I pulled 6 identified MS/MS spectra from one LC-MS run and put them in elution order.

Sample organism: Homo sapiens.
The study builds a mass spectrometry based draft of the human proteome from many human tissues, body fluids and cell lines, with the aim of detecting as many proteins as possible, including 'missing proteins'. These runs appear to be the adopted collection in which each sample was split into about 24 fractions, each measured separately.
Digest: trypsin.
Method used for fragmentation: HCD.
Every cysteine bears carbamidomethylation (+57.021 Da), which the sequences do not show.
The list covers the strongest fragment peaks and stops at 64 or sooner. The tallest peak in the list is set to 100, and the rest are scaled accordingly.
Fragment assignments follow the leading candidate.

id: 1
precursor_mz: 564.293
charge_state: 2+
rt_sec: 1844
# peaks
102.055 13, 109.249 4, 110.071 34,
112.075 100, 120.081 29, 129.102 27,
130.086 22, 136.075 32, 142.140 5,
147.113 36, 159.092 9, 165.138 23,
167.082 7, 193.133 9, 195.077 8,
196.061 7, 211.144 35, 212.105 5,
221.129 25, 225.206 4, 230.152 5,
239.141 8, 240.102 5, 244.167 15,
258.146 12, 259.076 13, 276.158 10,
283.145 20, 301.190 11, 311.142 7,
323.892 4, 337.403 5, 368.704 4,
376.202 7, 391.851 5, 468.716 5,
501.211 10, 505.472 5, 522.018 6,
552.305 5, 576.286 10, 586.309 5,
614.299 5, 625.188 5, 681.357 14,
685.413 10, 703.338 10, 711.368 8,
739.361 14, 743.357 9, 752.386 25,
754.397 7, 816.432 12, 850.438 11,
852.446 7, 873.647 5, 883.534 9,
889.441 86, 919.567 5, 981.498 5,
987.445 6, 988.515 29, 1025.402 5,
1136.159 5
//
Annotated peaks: a1 112.075; y7 889.441; y1 147.113; a2 211.144; immonium H 110.071; immonium Y 136.075; y8 988.515; y1-H2O 129.102; y6 752.386; b2-H2O 221.129; y1-NH3 130.086; y5 681.357; immonium E 102.055; y2-H2O 258.146; y2 276.158; b5 576.286; internal HAEY 501.211; b2 239.141; b7 852.446; b3 376.202; y4 552.305
Top hit: [Acetyl]-PVHAEYLEK (very strong)
Observed mass: 1126.571 Da

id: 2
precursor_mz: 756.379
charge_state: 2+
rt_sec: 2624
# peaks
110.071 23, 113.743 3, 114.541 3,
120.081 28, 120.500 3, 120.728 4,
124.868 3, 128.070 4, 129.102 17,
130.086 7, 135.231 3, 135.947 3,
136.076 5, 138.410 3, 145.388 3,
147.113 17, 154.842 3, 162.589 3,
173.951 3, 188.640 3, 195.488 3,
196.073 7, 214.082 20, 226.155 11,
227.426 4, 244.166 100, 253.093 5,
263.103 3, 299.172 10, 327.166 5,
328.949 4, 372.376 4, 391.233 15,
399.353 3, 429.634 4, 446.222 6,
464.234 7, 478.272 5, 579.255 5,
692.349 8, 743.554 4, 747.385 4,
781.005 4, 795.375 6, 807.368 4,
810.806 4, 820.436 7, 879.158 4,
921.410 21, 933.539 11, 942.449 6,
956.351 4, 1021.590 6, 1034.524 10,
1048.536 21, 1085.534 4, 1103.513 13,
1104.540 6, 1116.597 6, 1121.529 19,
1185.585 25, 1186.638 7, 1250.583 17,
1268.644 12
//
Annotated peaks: y2 244.166; immonium F 120.081; y10 1185.585; immonium H 110.071; y9 1048.536; b8 921.410; b2 214.082; b10 1121.529; b11-H2O 1250.583; y1-H2O 129.102; y1 147.113; y3 391.233; b10-H2O 1103.513; y2-H2O 226.155; a3 299.172; b6 692.349; y1-NH3 130.086; y7 820.436; b2-H2O 196.073; b4 464.234; b4-H2O 446.222; y4 478.272; b5 579.255; internal HD 253.093; b3 327.166; prec-H2O²⁺ 747.385; b7 807.368
Top hit: [Acetyl]-NGIHDLDNISFPK (very strong)
Observed mass: 1510.743 Da

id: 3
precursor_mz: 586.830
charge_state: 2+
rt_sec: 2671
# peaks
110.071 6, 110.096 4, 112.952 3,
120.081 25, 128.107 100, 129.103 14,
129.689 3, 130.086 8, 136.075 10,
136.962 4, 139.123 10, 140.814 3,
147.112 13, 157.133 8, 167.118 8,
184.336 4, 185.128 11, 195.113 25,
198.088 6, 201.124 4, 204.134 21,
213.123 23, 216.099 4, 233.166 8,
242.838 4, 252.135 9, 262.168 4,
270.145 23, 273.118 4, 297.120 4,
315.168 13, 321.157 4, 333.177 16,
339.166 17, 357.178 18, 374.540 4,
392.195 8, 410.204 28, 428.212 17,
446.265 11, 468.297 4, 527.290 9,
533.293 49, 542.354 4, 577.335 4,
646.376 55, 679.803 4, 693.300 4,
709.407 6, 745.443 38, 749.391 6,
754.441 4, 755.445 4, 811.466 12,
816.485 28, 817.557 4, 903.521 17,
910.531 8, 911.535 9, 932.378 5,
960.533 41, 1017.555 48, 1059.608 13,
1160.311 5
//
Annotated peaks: a1 128.107; y6 646.376; y5 533.293; y11 1017.555; y10 960.533; y7 745.443; y8 816.485; b5-H2O 410.204; b2-H2O 195.113; b3 270.145; b2 213.123; y2 204.134; b4 357.178; b4-H2O 339.166; b5 428.212; y9 903.521; y3 333.177; y1-H2O 129.103; y1 147.112; y3-H2O 315.168; y4 446.265; a2 185.128; b6 527.290; b3-H2O 252.135; y1-NH3 130.086; internal GSA-H2O 198.088; internal IS 201.124; internal GGSA 273.118; internal GSA 216.099
Top hit: [Acetyl]-LGGSAVISLEGK (very strong)
Observed mass: 1171.645 Da

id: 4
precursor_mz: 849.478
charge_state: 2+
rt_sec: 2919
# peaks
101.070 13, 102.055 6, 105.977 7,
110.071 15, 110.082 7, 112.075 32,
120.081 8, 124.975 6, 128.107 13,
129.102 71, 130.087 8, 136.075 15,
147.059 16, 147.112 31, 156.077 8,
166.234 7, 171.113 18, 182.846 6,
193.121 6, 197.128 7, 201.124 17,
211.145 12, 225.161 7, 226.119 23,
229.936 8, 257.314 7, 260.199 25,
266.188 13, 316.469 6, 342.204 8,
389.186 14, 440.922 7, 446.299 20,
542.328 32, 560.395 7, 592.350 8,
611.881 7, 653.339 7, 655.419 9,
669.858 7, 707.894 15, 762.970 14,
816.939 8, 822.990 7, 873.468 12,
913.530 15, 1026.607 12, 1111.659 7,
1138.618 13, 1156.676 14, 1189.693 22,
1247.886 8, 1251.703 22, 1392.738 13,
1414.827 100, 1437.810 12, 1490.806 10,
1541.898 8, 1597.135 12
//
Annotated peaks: y1-H2O 129.102; y5 542.328; y1 147.112; y2 260.199; y12²⁺ 707.894; immonium Y 136.075; internal PQY 389.186; b2-H2O 266.188; immonium Q 101.070; a1 128.107; b9-H2O 1138.618; y9 1026.607; y6 655.419; y1-NH3 130.087; immonium E 102.055
Top hit: [Acetyl]-LKPQYLEELPGQLK (strong)
Observed mass: 1696.941 Da

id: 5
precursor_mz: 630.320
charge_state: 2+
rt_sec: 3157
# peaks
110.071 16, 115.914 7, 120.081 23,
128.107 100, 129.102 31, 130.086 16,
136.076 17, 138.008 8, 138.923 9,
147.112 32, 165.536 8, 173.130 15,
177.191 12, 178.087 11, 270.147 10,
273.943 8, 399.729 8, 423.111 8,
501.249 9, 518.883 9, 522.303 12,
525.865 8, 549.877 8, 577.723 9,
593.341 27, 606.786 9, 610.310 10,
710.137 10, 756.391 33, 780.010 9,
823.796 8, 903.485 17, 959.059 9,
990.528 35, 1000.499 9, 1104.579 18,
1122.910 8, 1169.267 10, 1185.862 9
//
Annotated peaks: a1 128.107; y6 756.391; y1 147.112; y1-H2O 129.102; y5 593.341; immonium F 120.081; immonium Y 136.076; y1-NH3 130.086; b2 270.147
Top hit: [Acetyl]-INSFYAFEVK (strong)
Observed mass: 1258.625 Da

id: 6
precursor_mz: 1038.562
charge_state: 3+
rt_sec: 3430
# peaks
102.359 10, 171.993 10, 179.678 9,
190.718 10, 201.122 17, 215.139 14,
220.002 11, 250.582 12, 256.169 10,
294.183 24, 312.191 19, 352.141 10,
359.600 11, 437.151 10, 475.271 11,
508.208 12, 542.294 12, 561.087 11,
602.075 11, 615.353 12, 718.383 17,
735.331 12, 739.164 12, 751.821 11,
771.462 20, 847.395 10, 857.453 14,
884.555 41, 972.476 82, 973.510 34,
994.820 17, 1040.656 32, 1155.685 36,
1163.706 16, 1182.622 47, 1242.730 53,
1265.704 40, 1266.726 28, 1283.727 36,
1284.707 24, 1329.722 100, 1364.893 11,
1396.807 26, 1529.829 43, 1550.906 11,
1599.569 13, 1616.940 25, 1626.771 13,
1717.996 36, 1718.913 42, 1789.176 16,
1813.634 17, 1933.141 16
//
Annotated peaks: y13 1329.722; b8 972.476; b10 1182.622; y15 1529.829; internal PLT-H2O 294.183; y7 771.462; internal PLT 312.191; b7 857.453; b3 475.271
Top hit: [Acetyl]-YRIPADVDPLTITSSLSSDGVLTVNGPRK (strong)
Observed mass: 3112.664 Da